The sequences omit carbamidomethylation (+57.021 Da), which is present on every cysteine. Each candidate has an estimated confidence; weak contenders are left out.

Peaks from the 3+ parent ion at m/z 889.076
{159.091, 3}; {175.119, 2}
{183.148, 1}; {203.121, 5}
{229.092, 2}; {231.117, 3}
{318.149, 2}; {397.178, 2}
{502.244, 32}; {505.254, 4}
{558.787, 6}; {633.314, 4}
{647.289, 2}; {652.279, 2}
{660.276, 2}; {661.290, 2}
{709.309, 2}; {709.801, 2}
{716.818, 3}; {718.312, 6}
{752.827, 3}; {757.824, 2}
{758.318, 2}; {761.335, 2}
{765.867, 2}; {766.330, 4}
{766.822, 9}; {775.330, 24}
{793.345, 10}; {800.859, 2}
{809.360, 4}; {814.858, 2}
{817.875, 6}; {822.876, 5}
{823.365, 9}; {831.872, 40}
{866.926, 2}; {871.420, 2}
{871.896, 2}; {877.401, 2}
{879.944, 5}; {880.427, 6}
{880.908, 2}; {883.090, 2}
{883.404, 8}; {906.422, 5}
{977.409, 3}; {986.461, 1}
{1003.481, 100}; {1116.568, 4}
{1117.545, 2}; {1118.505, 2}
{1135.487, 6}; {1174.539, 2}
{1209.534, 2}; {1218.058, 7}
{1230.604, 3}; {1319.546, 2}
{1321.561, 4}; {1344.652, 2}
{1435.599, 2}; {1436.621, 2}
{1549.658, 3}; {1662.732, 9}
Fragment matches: 159.091: immonium W, 175.119: y1, 203.121: a2, 229.092: NN internal, 231.117: b2, 318.149: b3, 397.178: y6^2, 502.244: y8^2, 505.254: y4, 558.787: y9^2, 633.314: y5, 652.279: b11-H2O^2, 661.290: b11^2, 709.309: b12-H2O^2, 709.801: b12-NH3^2, 718.312: b12^2, 765.867: y12^2, 766.330: b13-H2O^2, 766.822: b13-NH3^2, 775.330: b13^2, 793.345: y6, 822.876: b14-H2O^2, 823.365: b14-NH3^2, 831.872: b14^2, 871.896: b15-NH3^2, 883.404: precursor-NH3^3, 906.422: y7, 977.409: b8, 986.461: y8-NH3, 1003.481: y8, 1116.568: y9, 1135.487: b10, 1174.539: y19^2, 1209.534: y20-NH3^2, 1218.058: y20^2, 1230.604: y10, 1321.561: b11, 1344.652: y11, 1435.599: b12, 1549.658: b13, 1662.732: b14
Likeliest peptide: MVSLCRDDGTWNNLPICQGCLR
Match confidence: 99%
Modified residues: only the fixed ones
Monoisotopic mass: 2664.2029 Da
Intensity explained: 85%
Bond coverage: 13 of 21
Order taken from the database: M1-V2, L4-D8, G9-T10, G19-L21

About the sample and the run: The sample: run type: standard. Fragmentation technique: HCD. Origin: chemical peptide synthesis.